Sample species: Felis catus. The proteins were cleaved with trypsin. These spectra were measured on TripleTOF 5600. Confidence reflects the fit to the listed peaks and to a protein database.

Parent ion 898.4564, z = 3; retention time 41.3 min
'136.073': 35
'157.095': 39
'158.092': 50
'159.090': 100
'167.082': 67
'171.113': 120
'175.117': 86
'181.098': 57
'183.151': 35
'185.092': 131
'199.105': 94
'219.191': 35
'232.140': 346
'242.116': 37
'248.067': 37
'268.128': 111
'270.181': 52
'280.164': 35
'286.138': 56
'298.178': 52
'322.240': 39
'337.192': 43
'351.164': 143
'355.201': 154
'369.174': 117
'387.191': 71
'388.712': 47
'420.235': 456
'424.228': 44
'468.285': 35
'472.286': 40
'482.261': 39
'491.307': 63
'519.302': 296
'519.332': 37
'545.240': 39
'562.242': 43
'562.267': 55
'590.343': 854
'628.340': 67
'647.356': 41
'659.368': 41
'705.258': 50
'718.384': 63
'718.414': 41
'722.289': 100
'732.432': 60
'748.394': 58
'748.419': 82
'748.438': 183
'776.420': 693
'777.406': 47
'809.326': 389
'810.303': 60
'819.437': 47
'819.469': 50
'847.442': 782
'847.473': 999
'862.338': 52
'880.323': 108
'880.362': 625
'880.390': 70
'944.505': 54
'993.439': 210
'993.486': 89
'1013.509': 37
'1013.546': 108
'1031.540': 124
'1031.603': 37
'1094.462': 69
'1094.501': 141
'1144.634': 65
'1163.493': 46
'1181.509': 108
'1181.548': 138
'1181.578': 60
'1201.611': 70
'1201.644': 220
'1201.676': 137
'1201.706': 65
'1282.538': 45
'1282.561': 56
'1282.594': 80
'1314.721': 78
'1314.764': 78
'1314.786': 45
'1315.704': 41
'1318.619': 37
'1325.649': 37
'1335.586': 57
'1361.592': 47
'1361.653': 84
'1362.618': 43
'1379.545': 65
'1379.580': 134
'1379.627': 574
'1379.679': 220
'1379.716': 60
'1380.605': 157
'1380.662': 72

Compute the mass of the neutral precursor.
2692.347 Da. Working: subtract the proton mass 1.00728 from the m/z, then multiply by 3.

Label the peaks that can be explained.
175.117 = y1 +R, 232.140 = y2 +G, 562.267 = y5 +SQD, 722.289 = y6 +C(+57.02), 809.326 = y7 +S, 880.362 = y8 +A, 993.439 = y9 +I, 1094.501 = y10 +T, 1181.509 = y11 +S, 1282.561 = y12 +T, 1379.627 = y13 +P, 420.235 = b1 +(+304.21)-D, 519.302 = b2 +V, 590.343 = b3 +A, 776.420 = b4 +W, 847.473 = b5 +A, 944.505 = b6 +P, 1031.540 = b7 +S, 1144.634 = b8 +I, 1201.644 = b9 +G, 1314.721 = b10 +L, 158.092 = y1-NH3, 545.240 = y5-NH3, 705.258 = y6-NH3, 862.338 = y8-H2O, 1163.493 = y11-H2O, 1361.592 = y13-H2O, 1362.618 = y13-NH3, 1013.546 = b7-H2O, 491.307 = a2, 819.469 = a5, 157.095 = internal PS-CO, 167.082 = internal PS-H2O, 171.113 = internal VA, 181.098 = internal PT-H2O, 185.092 = internal PS, 199.105 = internal PT, 248.067 = internal SC(+57.02), 268.128 = internal PTS-H2O, 286.138 = internal PTS, 159.090 = W immonium

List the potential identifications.
  (+304.21)-DVAWAPSIGLPTSTIASC(+57.02)SQDGR	0.99

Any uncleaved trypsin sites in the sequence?
None present.

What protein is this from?
Protein SEC13 homolog (SEC13, A0ABI7X234), residues 263 to 285.

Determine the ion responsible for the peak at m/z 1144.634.
What appears at m/z 1144.634 is b8, namely the first 8 residues (DVAWAPSI), charge 1+.